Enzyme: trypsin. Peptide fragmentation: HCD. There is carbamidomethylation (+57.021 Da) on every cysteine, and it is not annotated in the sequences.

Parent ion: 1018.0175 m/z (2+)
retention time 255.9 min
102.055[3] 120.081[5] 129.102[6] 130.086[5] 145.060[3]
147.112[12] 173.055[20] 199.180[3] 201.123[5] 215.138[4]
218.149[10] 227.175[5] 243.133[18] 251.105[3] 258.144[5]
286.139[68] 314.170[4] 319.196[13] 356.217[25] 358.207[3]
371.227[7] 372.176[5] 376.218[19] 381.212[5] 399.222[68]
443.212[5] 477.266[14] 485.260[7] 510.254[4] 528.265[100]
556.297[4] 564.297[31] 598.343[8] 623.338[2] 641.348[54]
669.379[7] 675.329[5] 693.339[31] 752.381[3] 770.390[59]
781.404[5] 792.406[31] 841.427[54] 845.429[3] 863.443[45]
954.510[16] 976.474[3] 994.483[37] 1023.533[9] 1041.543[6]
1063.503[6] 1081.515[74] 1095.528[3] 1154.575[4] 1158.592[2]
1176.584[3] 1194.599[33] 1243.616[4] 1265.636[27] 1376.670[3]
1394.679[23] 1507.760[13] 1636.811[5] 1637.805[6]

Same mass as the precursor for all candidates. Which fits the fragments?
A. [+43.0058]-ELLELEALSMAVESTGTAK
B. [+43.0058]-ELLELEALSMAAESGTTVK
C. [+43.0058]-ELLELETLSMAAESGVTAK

Answer: A
The number of matched b and y ions is 26 for A, 20 for B and 13 for C.

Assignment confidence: 0.99
Assigned peaks: imm. E at 102.055, y(1)-H2O at 129.102, y(1)-NH3 at 130.086, a(1) at 145.060, y(1) at 147.112, b(1) at 173.055, int(LL-CO) at 199.180, y(2)-NH3 at 201.123, int(LE-CO) at 215.138, y(2) at 218.149, int(LL) at 227.175, int(LE) at 243.133, a(2) at 258.144, b(2) at 286.139, int(LEA) at 314.170, y(3) at 319.196, int(LLE) at 356.217, y(4)-H2O at 358.207, a(3) at 371.227, int(ELE) at 372.176, y(4) at 376.218, b(3)-H2O at 381.212, b(3) at 399.222, int(ELEA) at 443.212, y(5) at 477.266, int(LELE) at 485.260, b(4)-H2O at 510.254, b(4) at 528.265, y(6) at 564.297, b(5)-H2O at 623.338, b(5) at 641.348, y(7)-H2O at 675.329, y(7) at 693.339, b(6)-H2O at 752.381, b(6) at 770.390, y(8) at 792.406, b(7) at 841.427, y(9)-H2O at 845.429, y(9) at 863.443, b(8) at 954.510, y(10)-H2O at 976.474, y(10) at 994.483, b(9)-H2O at 1023.533, b(9) at 1041.543, y(11)-H2O at 1063.503, y(11) at 1081.515, b(10)-H2O at 1154.575, y(12)-H2O at 1176.584, y(12) at 1194.599, b(11) at 1243.616, y(13) at 1265.636, y(14)-H2O at 1376.670, y(14) at 1394.679, y(15) at 1507.760, y(16) at 1636.811, y(16) isotope at 1637.805